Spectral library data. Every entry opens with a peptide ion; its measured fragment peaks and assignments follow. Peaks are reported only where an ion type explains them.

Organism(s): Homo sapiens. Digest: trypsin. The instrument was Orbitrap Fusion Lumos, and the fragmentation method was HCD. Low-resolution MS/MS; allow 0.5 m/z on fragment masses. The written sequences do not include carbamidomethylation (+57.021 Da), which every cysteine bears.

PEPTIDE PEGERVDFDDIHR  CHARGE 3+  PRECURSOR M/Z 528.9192
1273.6; I=36 b11
1161.5; I=49 b10 M+1
1160.6; I=109 b10
1045.5; I=54 b9
1016.5; I=61 y8
918.4; I=45 y7 M+1
917.5; I=69 y7
803.4; I=100 y6 M+1
802.5; I=211 y6
783.4; I=50 b7
744.3; I=999 y12++
735.6; I=315 y12-H2O++
679.9; I=892 y11++
670.9; I=69 y11-H2O++
656.4; I=36 y5 M+1
655.4; I=109 y5
587.0; I=77 y9++
581.0; I=91 b10++
540.4; I=242 y4
426.4; I=80 y3 M+1
425.3; I=416 y3
401.9; I=34 y6++
392.4; I=152 b7++
312.2; I=137 y2
285.2; I=53 b5++
284.2; I=35 b3
227.2; I=147 b2
213.2; I=37 y3++
199.2; I=466 a2
175.2; I=316 y1
158.1; I=34 y1-NH3
Confidence: 99%